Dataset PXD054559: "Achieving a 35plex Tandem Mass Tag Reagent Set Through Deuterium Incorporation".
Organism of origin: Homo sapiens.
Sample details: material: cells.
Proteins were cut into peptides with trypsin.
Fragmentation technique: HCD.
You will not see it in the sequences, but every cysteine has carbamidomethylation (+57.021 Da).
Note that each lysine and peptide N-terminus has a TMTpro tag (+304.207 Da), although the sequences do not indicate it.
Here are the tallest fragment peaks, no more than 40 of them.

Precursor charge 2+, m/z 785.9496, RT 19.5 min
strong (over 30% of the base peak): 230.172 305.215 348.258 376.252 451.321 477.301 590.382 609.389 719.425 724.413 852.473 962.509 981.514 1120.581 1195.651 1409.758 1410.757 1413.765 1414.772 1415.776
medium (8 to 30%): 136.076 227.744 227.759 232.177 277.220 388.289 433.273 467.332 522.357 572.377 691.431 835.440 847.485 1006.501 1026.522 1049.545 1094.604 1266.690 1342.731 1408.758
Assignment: ATLEQDSAK, probability 0.99
Calculated mass: 1569.8859 Da | Error: -0.8 ppm | Explained intensity: 58% | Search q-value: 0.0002 | Organism: Homo sapiens | Order taken from the database: none
Peak identities: tag ion = 305.215 | a1 = 348.258 | b1 = 376.252 | y1 = 451.321 | b2 = 477.301 | y2 = 522.357 | b3-H2O = 572.377 | b3 = 590.382 | y3 = 609.389 | a4 = 691.431 | b4 = 719.425 | y4 = 724.413 | y5-NH3 = 835.440 | b5 = 847.485 | y5 = 852.473 | b6 = 962.509 | y6 = 981.514 | b7 = 1049.545 | y7 = 1094.604 | b8 = 1120.581 | y8 = 1195.651